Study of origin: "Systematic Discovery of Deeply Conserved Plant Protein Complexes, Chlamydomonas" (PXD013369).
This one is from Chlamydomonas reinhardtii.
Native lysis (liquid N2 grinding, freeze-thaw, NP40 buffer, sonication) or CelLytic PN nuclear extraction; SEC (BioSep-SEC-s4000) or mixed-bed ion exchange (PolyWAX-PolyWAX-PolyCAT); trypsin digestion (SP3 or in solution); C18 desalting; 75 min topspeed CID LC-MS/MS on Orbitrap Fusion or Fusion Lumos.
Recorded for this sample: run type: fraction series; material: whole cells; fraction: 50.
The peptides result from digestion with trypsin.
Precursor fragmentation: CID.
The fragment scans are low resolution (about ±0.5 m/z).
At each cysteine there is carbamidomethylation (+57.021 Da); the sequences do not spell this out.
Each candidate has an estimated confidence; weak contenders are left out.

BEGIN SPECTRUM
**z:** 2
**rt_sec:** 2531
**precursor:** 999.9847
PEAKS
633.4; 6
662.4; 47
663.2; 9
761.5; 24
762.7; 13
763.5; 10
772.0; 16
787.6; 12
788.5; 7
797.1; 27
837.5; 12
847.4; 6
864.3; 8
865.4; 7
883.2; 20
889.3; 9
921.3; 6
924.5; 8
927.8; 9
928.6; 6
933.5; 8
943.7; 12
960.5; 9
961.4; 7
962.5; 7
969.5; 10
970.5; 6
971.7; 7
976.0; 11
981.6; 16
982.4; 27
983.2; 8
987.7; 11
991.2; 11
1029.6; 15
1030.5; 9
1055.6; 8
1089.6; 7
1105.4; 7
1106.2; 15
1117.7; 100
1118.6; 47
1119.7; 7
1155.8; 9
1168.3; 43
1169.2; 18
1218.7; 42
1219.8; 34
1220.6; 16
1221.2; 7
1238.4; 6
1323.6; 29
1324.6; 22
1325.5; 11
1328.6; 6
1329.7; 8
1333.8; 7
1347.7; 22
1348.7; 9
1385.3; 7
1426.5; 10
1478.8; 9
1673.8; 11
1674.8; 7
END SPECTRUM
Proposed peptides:
1. YAGDNMETPSGDKFVVLR 0.99
Mods: none | Monoisotopic mass: 1997.9517 Da | Bond coverage: 9 of 17 | Protein: 20 kDa chaperonin, chloroplastic (CHLRE_12g505850v5, A8IJY7) | Residues: 213-230 | Measured neutral mass: 1997.955 Da | Order taken from the database: Y1-A2, G3-D4, P9-S10, G11-D12, F14-R18
What each peak is: 633.4 (y5); 761.5 (y6); 762.7 (y6 13C); 797.1 (y14++); 864.3 (b8-H2O); 883.2 (y16++); 933.5 (y8); 991.2 (prec-H2O++); 1105.4 (b11-H2O); 1117.7 (y10); 1118.6 (y10 13C); 1218.7 (y11); 1219.8 (y11 13C); 1238.4 (b12); 1329.7 (y12-H2O); 1347.7 (y12); 1348.7 (y12 13C); 1478.8 (y13)